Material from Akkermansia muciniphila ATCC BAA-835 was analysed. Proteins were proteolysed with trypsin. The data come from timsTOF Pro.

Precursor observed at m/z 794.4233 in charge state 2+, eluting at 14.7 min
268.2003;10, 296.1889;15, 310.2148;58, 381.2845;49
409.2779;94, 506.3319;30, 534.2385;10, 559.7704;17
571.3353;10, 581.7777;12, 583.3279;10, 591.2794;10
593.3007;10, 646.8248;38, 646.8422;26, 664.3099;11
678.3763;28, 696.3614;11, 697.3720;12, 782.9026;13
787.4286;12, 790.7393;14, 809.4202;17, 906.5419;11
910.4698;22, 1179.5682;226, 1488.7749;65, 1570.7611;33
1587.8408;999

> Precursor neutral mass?
With 1.00728 as the proton mass, (m/z − 1.00728) × 2 = 1586.832 Da.

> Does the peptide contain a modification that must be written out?
No modification to report.

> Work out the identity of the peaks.
a3 (268.20), a4 (381.28), b4 (409.28), b5 (506.33), y11-NH3 2+ (581.78), y5 (583.33), y12 2+ (646.82), b7 (678.38), y13 2+ (696.36), y7 (809.42), y8 (910.47), y11 (1179.57), y14 (1488.77), precursor (1587.84)

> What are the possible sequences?
VPVLPGDTPESLHAR
Match confidence: 0.99

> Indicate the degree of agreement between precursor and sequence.
The theoretical m/z is 794.4281, which gives an error of -6.0 ppm.

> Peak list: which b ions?
b4, b5 and b7.

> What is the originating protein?
Phosphoribosylglycinamide formyltransferase (purN, B2URM1), residues 160 to 174.